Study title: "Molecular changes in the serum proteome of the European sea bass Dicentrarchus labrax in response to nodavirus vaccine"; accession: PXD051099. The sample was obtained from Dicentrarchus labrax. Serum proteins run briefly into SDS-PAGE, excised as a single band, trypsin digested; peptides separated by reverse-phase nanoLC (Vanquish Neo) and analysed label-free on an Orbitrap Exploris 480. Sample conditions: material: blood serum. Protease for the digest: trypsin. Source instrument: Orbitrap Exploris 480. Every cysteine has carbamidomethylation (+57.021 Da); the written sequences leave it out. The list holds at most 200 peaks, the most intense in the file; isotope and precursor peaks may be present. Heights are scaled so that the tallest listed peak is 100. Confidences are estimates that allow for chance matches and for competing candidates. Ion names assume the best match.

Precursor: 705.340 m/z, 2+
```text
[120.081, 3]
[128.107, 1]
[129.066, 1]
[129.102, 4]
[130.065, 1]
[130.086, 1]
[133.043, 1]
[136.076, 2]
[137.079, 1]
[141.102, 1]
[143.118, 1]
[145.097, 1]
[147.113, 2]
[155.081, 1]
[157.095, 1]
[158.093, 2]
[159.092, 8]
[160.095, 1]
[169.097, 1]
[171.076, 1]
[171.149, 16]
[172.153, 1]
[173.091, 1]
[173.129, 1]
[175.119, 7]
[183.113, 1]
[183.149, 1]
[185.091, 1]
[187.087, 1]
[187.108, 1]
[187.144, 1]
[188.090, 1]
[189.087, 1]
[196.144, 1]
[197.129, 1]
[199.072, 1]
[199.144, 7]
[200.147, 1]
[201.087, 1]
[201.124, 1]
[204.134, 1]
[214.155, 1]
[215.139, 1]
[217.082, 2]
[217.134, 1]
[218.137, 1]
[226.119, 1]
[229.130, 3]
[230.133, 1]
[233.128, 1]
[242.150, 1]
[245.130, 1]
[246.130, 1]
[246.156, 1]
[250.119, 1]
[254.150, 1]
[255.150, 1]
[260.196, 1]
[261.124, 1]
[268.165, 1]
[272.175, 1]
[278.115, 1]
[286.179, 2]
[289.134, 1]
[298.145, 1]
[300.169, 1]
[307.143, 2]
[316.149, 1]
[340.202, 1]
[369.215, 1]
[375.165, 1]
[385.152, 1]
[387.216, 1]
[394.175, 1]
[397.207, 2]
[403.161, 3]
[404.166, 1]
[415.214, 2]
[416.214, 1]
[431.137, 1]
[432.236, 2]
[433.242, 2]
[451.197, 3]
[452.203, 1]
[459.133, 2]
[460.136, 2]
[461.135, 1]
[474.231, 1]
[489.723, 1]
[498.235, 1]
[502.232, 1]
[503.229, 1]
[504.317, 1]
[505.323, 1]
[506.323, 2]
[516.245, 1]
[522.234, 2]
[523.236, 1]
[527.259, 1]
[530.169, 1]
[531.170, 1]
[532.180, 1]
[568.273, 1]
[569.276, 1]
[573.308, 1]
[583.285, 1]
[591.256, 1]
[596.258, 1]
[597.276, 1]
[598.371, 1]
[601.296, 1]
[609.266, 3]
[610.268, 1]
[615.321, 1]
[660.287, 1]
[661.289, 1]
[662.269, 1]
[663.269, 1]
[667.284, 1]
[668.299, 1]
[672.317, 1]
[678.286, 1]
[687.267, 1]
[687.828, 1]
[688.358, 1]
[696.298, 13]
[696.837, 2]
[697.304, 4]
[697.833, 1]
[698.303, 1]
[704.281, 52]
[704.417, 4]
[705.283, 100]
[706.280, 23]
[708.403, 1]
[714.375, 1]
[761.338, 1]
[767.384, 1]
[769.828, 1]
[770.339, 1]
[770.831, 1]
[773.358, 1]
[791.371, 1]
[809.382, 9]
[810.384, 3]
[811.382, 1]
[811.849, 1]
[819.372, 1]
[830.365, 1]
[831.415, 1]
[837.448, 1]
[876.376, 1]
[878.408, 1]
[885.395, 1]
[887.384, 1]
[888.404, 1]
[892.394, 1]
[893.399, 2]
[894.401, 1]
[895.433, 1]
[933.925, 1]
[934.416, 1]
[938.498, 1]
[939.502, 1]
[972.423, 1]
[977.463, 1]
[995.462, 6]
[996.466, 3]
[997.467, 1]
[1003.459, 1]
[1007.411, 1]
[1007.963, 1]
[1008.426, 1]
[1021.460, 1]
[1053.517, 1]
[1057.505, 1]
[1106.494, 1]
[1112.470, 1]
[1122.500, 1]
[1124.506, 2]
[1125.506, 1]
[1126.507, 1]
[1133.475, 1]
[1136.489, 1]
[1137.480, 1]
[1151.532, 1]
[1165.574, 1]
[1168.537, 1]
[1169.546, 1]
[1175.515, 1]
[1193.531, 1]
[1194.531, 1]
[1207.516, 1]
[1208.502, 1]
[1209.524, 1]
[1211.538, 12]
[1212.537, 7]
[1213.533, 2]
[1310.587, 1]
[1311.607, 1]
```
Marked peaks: 129.066 -> internal AG, 129.102 -> y(1)-H2O, 130.086 -> y(1)-NH3, 133.043 -> imm(C(cam)), 147.113 -> y(1), 159.092 -> imm(W), 160.095 -> imm(W) 13C, 169.097 -> internal VS-H2O, 171.149 -> a(2), 172.153 -> a(2) 13C, 173.129 -> internal IS-CO, 183.113 -> internal IS-H2O, 187.108 -> internal VS, 189.087 -> internal SE-CO, 199.072 -> internal SE-H2O, 199.144 -> b(2), 200.147 -> b(2) 13C, 201.124 -> internal IS, 217.082 -> internal SE, 268.165 -> b(3)-H2O, 272.175 -> internal WI-CO, 286.179 -> b(3), 289.134 -> y(2)-H2O, 300.169 -> internal WI, 307.143 -> y(2), 316.149 -> internal VSE, 385.152 -> internal SEW-H2O, 394.175 -> y(3), 397.207 -> b(4)-H2O, 403.161 -> internal SEW, 404.166 -> internal SEW 13C, 415.214 -> b(4), 416.214 -> b(4) 13C, 451.197 -> y(4), 452.203 -> y(4) 13C, 474.231 -> internal WISS, 489.723 -> y(9)-NH3(2+), 498.235 -> y(9)(2+), 502.232 -> internal VSEW, 516.245 -> internal SEWI, 522.234 -> y(5), 523.236 -> y(5) 13C, 583.285 -> b(5)-H2O, 591.256 -> y(6)-H2O, 601.296 -> b(5), 609.266 -> y(6), 610.268 -> y(6) 13C, 678.286 -> y(7)-H2O, 696.298 -> y(7), 697.304 -> y(7) 13C, 698.303 -> y(7) 13C2, 714.375 -> b(6), 791.371 -> y(8)-H2O, 809.382 -> y(8), 810.384 -> y(8) 13C, 811.382 -> y(8) 13C2, 995.462 -> y(9), 996.466 -> y(9) 13C, 997.467 -> y(9) 13C2, 1106.494 -> y(10)-H2O, 1124.506 -> y(10), 1125.506 -> y(10) 13C, 1126.507 -> y(10) 13C2, 1193.531 -> y(11)-H2O, 1194.531 -> y(11)-H2O 13C, 1211.538 -> y(11), 1212.537 -> y(11) 13C, 1213.533 -> y(11) 13C2
Matches:
- VVSEWISSAGSCK | very high
Mods: only the fixed ones
Calculated mass: 1408.6657 Da
Matched intensity: 37%
Backbone bonds with an ion: 11 of 12
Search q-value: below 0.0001
Measured neutral mass: 1408.665 Da
Order not shown by the fragments: none